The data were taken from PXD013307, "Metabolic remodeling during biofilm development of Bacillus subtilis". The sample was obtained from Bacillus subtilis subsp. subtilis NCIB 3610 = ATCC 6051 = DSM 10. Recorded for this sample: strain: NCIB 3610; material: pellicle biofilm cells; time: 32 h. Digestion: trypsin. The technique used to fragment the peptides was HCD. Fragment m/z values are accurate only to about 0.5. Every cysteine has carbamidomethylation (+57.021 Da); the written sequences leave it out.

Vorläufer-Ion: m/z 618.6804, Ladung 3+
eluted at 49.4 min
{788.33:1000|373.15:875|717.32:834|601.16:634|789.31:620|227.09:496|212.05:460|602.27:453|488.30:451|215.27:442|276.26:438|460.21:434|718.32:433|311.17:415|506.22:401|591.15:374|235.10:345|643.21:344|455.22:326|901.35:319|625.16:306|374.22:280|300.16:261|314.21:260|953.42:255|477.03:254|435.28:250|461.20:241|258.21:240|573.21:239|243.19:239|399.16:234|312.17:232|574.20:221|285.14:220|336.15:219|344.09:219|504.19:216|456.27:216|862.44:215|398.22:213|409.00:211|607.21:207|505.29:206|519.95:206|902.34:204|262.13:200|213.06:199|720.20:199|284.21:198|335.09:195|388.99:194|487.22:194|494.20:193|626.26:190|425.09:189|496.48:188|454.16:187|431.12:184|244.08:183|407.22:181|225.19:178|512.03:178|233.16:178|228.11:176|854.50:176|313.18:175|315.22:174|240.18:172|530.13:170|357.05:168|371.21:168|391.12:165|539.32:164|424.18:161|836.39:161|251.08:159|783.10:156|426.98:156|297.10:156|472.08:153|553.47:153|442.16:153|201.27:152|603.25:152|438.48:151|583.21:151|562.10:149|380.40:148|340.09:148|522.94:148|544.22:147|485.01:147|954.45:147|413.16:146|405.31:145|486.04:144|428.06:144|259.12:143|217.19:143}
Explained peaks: 276.26 = y2; 373.15 = y3; 460.21 = y4; 573.21 = y5; 717.32 = y7; 788.33 = y8; 901.35 = y9; 227.09 = b2; 314.21 = b3; 544.22 = b5; 643.21 = b6; 953.42 = b9; 836.39 = b8-H2O; 442.16 = y4-H2O or y9-H2O^2; 854.50 = b17^2 or b8; 374.22 = y3 13C; 718.32 = y7 13C; 789.31 = y8 13C; 902.34 = y9 13C; 954.45 = b9 13C
Sequence: LLSETVPNVIAGSISPEK
Confidence: high, 99%
Modified residues: none
Precursor mass error: +2.6 ppm
Explained intensity: 31%
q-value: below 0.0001
Source protein: Methionyl-tRNA formyltransferase (fmt, P94463)
Taxon: Bacillus subtilis
Stretches of unproven order: E4-T5, P7-V9, G12-S13, E17-K18